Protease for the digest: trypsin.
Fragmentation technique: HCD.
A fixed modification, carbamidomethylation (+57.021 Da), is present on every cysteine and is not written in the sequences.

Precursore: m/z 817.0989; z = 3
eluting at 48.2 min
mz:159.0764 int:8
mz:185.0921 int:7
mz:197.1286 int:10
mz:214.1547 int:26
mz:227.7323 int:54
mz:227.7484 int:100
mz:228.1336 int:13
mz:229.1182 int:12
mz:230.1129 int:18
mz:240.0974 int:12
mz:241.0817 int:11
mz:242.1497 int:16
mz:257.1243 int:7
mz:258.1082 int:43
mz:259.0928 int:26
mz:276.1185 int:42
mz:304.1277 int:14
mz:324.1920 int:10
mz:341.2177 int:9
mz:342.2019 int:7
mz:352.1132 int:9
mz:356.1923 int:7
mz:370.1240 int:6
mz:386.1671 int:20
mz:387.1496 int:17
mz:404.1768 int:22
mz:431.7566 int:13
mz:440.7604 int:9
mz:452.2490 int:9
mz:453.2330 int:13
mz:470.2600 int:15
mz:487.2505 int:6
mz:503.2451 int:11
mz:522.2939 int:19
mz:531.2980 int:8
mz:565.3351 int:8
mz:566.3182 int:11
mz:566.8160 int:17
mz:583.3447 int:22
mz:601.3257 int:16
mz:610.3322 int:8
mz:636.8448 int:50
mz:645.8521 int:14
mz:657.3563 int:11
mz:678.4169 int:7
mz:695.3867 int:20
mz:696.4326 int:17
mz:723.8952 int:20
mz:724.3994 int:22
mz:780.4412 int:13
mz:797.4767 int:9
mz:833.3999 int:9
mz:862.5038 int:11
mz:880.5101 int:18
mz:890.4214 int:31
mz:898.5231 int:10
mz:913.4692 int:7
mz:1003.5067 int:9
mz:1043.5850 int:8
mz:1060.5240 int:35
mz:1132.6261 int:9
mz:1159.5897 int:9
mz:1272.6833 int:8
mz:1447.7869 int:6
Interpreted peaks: {"159.0764": "AS internal", "214.1547": "a(2)", "228.1336": "QV internal", "229.1182": "VE internal", "230.1129": "TQ internal", "242.1497": "b(2)", "257.1243": "QQ internal", "258.1082": "y(2)-H2O", "259.0928": "y(2)-NH3", "276.1185": "y(2)", "324.1920": "b(3)-NH3", "341.2177": "b(3)", "342.2019": "IVE internal", "356.1923": "QVQ internal", "386.1671": "y(3)-H2O", "387.1496": "y(3)-NH3", "404.1768": "y(3)", "452.2490": "b(4)-H2O", "453.2330": "b(4)-NH3", "470.2600": "b(4)", "503.2451": "y(4)", "565.3351": "b(5)-H2O", "566.3182": "b(5)-NH3", "583.3447": "b(5)", "678.4169": "b(6)-H2O", "696.4326": "b(6)", "797.4767": "b(7)", "833.3999": "y(7)", "880.5101": "b(8)-H2O", "890.4214": "y(8)", "898.5231": "b(8)", "1003.5067": "y(9)", "1043.5850": "b(9)-H2O", "1060.5240": "y(10)", "1132.6261": "b(10)", "1159.5897": "y(11)", "1272.6833": "b(12)-H2O"}
Ranking:
1. QIVEILTTYASAVGIGTTQVQQE | 0.99
Molecular formula: C107H177N27O38
Calculated mass: 2448.2748 Da
Error: +0.0 ppm
Explained intensity: 53%